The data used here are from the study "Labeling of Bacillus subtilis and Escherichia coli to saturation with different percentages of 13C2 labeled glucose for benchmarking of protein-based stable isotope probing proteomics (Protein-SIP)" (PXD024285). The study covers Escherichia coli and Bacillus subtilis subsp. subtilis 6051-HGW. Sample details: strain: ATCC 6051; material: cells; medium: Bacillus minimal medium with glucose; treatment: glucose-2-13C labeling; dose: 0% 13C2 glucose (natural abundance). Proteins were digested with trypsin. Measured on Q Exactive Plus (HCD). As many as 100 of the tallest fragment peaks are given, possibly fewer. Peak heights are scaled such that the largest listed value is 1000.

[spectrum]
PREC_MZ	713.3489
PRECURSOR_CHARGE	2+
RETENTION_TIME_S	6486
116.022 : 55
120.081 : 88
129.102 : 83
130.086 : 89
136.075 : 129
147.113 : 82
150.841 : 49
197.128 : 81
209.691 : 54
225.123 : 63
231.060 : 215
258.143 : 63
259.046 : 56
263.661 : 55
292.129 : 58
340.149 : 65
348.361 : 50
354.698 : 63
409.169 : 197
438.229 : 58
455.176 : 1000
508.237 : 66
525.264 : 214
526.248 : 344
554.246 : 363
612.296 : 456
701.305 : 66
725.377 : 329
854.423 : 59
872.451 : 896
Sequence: (pyro)-QLDDVFLSSYQK
Probability correct: 99%
Next best: nothing close
Bonds covered: 9 of 11 | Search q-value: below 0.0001 | From protein: Aldose 1-epimerase (galM, P39840) | Protein positions: 228-239 | Order not shown by the fragments: Q1-L2, Y10-Q11
Peak labels:
| m/z | ion |
|---|---|
| 120.081 | imm. F |
| 129.102 | y1-H2O |
| 130.086 | y1-NH3 |
| 136.075 | imm. Y |
| 147.113 | y1 |
| 197.128 | a2 |
| 225.123 | b2 |
| 231.060 | int(DD) |
| 258.143 | y2-NH3 |
| 292.129 | int(YQ) |
| 340.149 | b3 |
| 438.229 | y3 |
| 455.176 | b4 |
| 508.237 | y4-NH3 |
| 525.264 | y4 |
| 526.248 | a5 |
| 554.246 | b5 |
| 612.296 | y5 |
| 701.305 | b6 |
| 725.377 | y6 |
| 872.451 | y7 |